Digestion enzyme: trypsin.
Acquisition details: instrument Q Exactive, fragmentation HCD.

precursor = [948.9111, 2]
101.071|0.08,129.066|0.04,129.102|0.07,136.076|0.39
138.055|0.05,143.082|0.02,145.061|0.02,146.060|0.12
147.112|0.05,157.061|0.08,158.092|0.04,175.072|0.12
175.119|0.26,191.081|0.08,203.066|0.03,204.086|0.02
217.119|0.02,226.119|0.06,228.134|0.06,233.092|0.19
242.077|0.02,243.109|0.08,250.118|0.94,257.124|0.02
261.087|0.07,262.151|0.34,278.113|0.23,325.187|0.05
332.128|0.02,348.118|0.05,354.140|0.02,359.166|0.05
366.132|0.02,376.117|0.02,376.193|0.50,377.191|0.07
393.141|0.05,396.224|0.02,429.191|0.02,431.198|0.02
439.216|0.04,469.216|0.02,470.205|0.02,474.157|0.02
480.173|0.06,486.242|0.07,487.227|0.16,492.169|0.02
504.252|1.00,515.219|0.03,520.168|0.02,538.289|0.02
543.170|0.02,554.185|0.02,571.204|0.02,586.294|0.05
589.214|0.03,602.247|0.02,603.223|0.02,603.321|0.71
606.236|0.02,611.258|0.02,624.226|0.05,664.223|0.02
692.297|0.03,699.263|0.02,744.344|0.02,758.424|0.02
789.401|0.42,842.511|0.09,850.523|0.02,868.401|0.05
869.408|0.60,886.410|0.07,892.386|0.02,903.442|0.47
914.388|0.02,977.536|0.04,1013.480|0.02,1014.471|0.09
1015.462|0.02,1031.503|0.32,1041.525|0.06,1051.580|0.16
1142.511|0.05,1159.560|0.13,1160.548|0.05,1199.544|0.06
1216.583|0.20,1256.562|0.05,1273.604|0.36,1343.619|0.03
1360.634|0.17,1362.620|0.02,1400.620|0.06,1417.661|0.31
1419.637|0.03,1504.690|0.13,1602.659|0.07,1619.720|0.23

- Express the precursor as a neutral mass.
  1895.808 Da, which is the difference m/z − 1.00728 multiplied by 2.

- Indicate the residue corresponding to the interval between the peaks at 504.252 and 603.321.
  The gap amounts to 99.069; the matching residue is valine (V) at residue mass 99.068.

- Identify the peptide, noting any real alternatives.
  NYN[Deamidated]SGSGGQQNWVQNSR, probability 0.99

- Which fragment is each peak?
  175.119: y1; 262.151: y2; 376.193: y3; 504.252: y4; 603.321: y5; 789.401: y6; 903.442: y7; 1031.503: y8; 1159.560: y9; 1216.583: y10; 1273.604: y11; 1360.634: y12; 1417.661: y13; 1504.690: y14; 1619.720: y15; 278.113: b2; 393.141: b3; 480.173: b4; 624.226: b6; 158.092: y1-NH3; 359.166: y3-NH3; 486.242: y4-H2O; 487.227: y4-NH3; 586.294: y5-NH3; 886.410: y7-NH3; 1014.471: y8-NH3; 1343.619: y12-NH3; 1400.620: y13-NH3; 261.087: b2-NH3; 376.117: b3-NH3; 520.168: b5-NH3; 664.223: b7-NH3; 250.118: a2; 145.061: internal SG; 175.072: internal N[Deamidated]S-CO; 203.066: internal N[Deamidated]S; 228.134: internal VQ; 243.109: internal QN; 257.124: internal QQ; 348.118: internal YN[Deamidated]S-H2O; 366.132: internal YN[Deamidated]S; 429.191: internal QNW; 101.071: immonium Q; 136.076: immonium Y

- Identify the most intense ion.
  m/z: 504.252 | Ion: y4 | Description: the last 4 residues (QNSR), charge 1+

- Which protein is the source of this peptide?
  Uncharacterized protein, isoform C (Dmel\CG30122, E1JGL8), residues 963 to 979; number of other genes with the same peptide: 4.